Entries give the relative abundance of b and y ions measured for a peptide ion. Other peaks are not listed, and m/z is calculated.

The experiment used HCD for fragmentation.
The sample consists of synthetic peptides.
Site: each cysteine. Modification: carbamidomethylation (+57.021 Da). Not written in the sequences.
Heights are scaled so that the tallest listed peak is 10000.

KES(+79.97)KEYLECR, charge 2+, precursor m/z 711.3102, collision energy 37
[
175.119 Th, 2400 "y1"
258.145 Th, 4299 "b2"
335.150 Th, 7002 "y2"
464.192 Th, 2500 "y3"
499.242 Th, 400 "y7²⁺"
577.276 Th, 3899 "y4"
740.340 Th, 10000 "y5"
869.382 Th, 9502 "y6"
997.477 Th, 7202 "y7"
1087.471 Th, 300 "b8"
]

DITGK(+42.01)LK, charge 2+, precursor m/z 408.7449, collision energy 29
[
147.113 Th, 900 "y1"
229.118 Th, 1300 "b2"
260.197 Th, 900 "y2"
294.689 Th, 200 "y5²⁺"
430.302 Th, 500 "y3"
487.324 Th, 2100 "y4"
588.372 Th, 10000 "y5"
]

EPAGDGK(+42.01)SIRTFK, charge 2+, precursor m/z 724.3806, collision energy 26
[
147.113 Th, 1100 "y1"
294.181 Th, 500 "y2"
395.229 Th, 1100 "y3"
470.188 Th, 600 "b5"
489.790 Th, 4099 "y8²⁺"
547.304 Th, 500 "y9²⁺"
551.330 Th, 1700 "y4"
575.814 Th, 2100 "y10²⁺"
611.333 Th, 3301 "y11²⁺"
651.328 Th, 600 "b12²⁺"
659.859 Th, 10000 "y12²⁺"
664.414 Th, 700 "y5"
751.446 Th, 2800 "y6"
921.552 Th, 500 "y7"
978.573 Th, 5200 "y8"
1093.600 Th, 700 "y9"
1150.621 Th, 1700 "y10"
1221.659 Th, 1300 "y11"
1301.648 Th, 500 "b12"
]

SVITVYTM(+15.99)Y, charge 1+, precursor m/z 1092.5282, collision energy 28
[
187.108 Th, 2222 "b2"
300.192 Th, 2778 "b3"
329.117 Th, 10000 "y2"
401.239 Th, 7222 "b4"
430.164 Th, 9814 "y3"
500.308 Th, 4443 "b5"
593.228 Th, 10000 "y4"
663.371 Th, 1852 "b6"
692.296 Th, 2037 "y5"
764.419 Th, 1296 "b7"
793.344 Th, 1482 "y6"
906.428 Th, 555 "y7"
911.454 Th, 370 "b8"
]

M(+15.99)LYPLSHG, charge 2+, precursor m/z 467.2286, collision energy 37
[
207.111 Th, 500 "y4²⁺"
213.098 Th, 10000 "y2"
255.637 Th, 1100 "y5²⁺"
261.127 Th, 3899 "b2"
300.130 Th, 8501 "y3"
413.214 Th, 1400 "y4"
424.190 Th, 2000 "b3"
510.267 Th, 7700 "y5"
673.330 Th, 2200 "y6"
]

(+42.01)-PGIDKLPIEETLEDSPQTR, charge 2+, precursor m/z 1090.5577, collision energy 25
[
175.119 Th, 200 "y1"
197.092 Th, 400 "b2"
310.176 Th, 2800 "b3"
425.203 Th, 1100 "b4"
501.278 Th, 700 "y4"
553.298 Th, 1000 "b5"
588.310 Th, 4399 "y5"
666.382 Th, 10000 "b6"
703.337 Th, 500 "y6"
757.870 Th, 200 "y13²⁺"
763.435 Th, 200 "b7"
814.412 Th, 500 "y14²⁺"
832.380 Th, 600 "y7"
876.519 Th, 500 "b8"
878.460 Th, 2000 "y15²⁺"
935.973 Th, 700 "y16²⁺"
945.464 Th, 300 "y8"
992.515 Th, 200 "y17²⁺"
1005.562 Th, 500 "b9"
1046.511 Th, 600 "y9"
1134.604 Th, 200 "b10"
1175.554 Th, 700 "y10"
1235.652 Th, 200 "b11"
1304.596 Th, 500 "y11"
1477.778 Th, 200 "b13"
1514.733 Th, 7900 "y13"
1592.805 Th, 1100 "b14"
1627.817 Th, 1000 "y14"
]

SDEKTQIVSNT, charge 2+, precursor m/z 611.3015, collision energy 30
[
120.066 Th, 1600 "y1"
203.066 Th, 2200 "b2"
234.108 Th, 3601 "y2"
321.140 Th, 3201 "y3"
332.109 Th, 1000 "b3"
345.159 Th, 700 "b6²⁺"
401.701 Th, 1000 "b7²⁺"
420.209 Th, 1400 "y4"
451.235 Th, 800 "b8²⁺"
460.204 Th, 1100 "b4"
494.751 Th, 800 "b9²⁺"
533.293 Th, 200 "y5"
561.251 Th, 900 "b5"
689.310 Th, 5698 "b6"
802.394 Th, 10000 "b7"
890.494 Th, 600 "y8"
901.463 Th, 7002 "b8"
988.495 Th, 2200 "b9"
1019.537 Th, 400 "y9"
1102.537 Th, 400 "b10"
]

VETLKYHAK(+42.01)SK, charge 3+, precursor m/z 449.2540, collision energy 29
[
147.113 Th, 600 "y1"
229.118 Th, 3101 "b2"
234.145 Th, 1400 "y2"
306.677 Th, 500 "y5²⁺"
330.166 Th, 200 "b3"
388.208 Th, 400 "y6²⁺"
404.250 Th, 1200 "y3"
443.250 Th, 1000 "b4"
452.256 Th, 3899 "y7²⁺"
475.287 Th, 2600 "y4"
508.798 Th, 2400 "y8²⁺"
559.322 Th, 10000 "y9²⁺"
600.325 Th, 100 "b10²⁺"
612.346 Th, 3201 "y5"
623.843 Th, 6802 "y10²⁺"
775.410 Th, 4500 "y6"
903.505 Th, 2100 "y7"
1016.589 Th, 200 "y8"
]

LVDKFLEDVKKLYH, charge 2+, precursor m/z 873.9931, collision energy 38
[
156.077 Th, 10000 "y1"
213.160 Th, 1500 "b2"
319.140 Th, 2800 "y2"
328.187 Th, 1200 "b3"
432.224 Th, 1200 "y3"
456.282 Th, 700 "b4"
560.319 Th, 1100 "y4"
603.350 Th, 2200 "b5"
688.414 Th, 800 "y5"
716.434 Th, 500 "b6"
767.917 Th, 500 "y12²⁺"
960.504 Th, 600 "b8"
1031.552 Th, 600 "y8"
1144.636 Th, 500 "y9"
]

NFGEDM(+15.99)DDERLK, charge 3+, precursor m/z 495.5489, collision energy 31
[
147.113 Th, 2800 "y1"
208.653 Th, 200 "y3²⁺"
260.197 Th, 1600 "y2"
262.119 Th, 1100 "b2"
273.174 Th, 1200 "y4²⁺"
330.687 Th, 800 "y5²⁺"
388.201 Th, 400 "y6²⁺"
416.298 Th, 600 "y3"
461.719 Th, 1801 "y7²⁺"
519.232 Th, 4500 "y8²⁺"
545.341 Th, 1500 "y4"
583.753 Th, 2600 "y9²⁺"
612.264 Th, 10000 "y10²⁺"
660.367 Th, 1300 "y5"
685.798 Th, 1300 "y11²⁺"
775.394 Th, 1400 "y6"
922.430 Th, 400 "y7"
1037.457 Th, 300 "y8"
]

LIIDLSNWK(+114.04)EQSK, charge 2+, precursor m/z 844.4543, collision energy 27
[
147.113 Th, 1899 "y1"
227.175 Th, 9502 "b2"
234.145 Th, 2300 "y2"
340.259 Th, 1500 "b3"
455.286 Th, 4700 "b4"
491.246 Th, 2300 "y4"
617.315 Th, 1600 "y9²⁺"
674.828 Th, 1400 "y10²⁺"
731.370 Th, 6299 "y11²⁺"
733.384 Th, 3301 "y5"
787.912 Th, 3501 "y12²⁺"
919.463 Th, 3101 "y6"
1033.506 Th, 4600 "y7"
1120.538 Th, 10000 "y8"
1233.622 Th, 3401 "y9"
1348.649 Th, 9502 "y10"
1461.733 Th, 5400 "y11"
]

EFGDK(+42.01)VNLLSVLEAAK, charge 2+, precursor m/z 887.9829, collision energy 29
[
147.113 Th, 1200 "y1"
218.150 Th, 500 "y2"
289.187 Th, 1200 "y3"
418.230 Th, 1300 "y4"
531.314 Th, 1801 "y5"
619.272 Th, 1000 "b5"
717.414 Th, 3401 "y7"
830.498 Th, 3999 "y8"
943.582 Th, 2400 "y9"
1057.625 Th, 10000 "y10"
1156.694 Th, 4600 "y11"
1326.799 Th, 500 "y12"
1498.848 Th, 1300 "y14"
]